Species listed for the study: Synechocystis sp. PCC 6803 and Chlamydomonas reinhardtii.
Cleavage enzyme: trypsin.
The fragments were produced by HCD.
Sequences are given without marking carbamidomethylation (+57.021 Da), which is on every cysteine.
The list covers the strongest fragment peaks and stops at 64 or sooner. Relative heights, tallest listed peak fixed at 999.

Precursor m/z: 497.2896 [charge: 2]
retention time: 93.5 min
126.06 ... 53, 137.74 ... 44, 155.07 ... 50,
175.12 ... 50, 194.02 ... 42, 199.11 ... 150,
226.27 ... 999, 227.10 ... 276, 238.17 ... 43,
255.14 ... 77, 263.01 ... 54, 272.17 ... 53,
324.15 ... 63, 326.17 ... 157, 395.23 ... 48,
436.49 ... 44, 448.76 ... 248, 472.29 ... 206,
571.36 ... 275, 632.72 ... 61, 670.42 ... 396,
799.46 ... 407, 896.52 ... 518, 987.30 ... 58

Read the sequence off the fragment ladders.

Precursor (2+) at m/z 497.2896: neutral mass 992.565 Da.

Stepping through the y ions from the C-terminus, beginning from water plus a proton (19.018):
y1 175.12: +156.10 = R
y2 272.17: +97.05 = P
y4 472.29: +200.12 = a mass that would fit L/I + S, or T + V
y5 571.36: +99.07 = V
y6 670.42: +99.06 = V
y7 799.46: +129.04 = E
y8 896.52: +97.06 = P
Last y -> MH+ (whole peptide): 97.05 = P

Sequence with mass gaps: PPEVV[200.12]PR.

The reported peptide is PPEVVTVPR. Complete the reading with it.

TV accounts for the 200.12 gap (calc. 200.116).
The peptide's calculated mass is 992.565 Da.

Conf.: 0.99
Ion assignments: [(175.12, "y1"), (199.11, "int PE-CO"), (227.10, "int PE"), (255.14, "y2-NH3"), (272.17, "y2"), (324.15, "b3"), (326.17, "int PEV"), (448.76, "y8²⁺"), (472.29, "y4"), (571.36, "y5"), (670.42, "y6"), (799.46, "y7"), (896.52, "y8")]